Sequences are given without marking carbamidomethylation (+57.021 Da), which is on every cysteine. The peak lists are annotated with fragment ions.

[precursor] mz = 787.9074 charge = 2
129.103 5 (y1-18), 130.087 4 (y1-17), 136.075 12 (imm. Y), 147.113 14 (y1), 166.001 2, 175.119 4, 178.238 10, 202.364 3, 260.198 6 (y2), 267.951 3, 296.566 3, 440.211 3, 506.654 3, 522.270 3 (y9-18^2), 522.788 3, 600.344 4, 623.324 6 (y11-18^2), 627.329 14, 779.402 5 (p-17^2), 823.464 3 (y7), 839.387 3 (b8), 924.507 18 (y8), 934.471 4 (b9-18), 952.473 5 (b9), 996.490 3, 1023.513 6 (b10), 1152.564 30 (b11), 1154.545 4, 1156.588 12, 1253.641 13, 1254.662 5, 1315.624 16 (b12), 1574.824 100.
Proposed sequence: [-17.0265]-QSLTTHTSIAEYIK - firm
PTMs: cyclisation to pyroglutamate on the N-terminus; Chemical formula: C70H111N17O24; Precursor mass error: +0.9 ppm; Share of listed intensity explained: 43%; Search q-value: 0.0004; Protein match: Vacuolar protein sorting-associated protein 33A (LOC113502835, A0A7E5WHX5); Protein positions: 355-368

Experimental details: Organisms in this study: Spodoptera frugiperda and Trichoplusia ni. The sample: strain: High Five; material: cells; extract: tryptic peptides, high pH reversed-phase prefractionated; method: MaxQuant Andromeda peak list, HCD FTMS. The digest was prepared with trypsin. Processing: isotope clusters collapsed and converted to charge 1; other peaks left as measured.